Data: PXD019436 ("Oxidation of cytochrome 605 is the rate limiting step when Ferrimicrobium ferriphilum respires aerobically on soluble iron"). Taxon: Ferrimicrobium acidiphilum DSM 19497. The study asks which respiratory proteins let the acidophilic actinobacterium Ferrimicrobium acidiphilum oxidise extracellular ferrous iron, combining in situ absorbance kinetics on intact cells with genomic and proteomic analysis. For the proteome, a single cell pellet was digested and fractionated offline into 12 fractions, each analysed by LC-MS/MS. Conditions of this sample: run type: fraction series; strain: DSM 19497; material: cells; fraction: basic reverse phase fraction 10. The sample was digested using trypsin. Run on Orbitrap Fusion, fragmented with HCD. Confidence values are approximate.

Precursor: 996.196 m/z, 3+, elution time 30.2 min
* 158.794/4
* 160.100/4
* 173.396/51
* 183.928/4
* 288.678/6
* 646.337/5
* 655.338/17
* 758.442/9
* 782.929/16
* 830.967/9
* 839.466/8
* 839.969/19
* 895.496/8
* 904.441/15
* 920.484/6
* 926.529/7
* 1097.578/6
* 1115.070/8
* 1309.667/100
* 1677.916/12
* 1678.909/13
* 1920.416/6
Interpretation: no confident match
Neutral mass: 2985.566 Da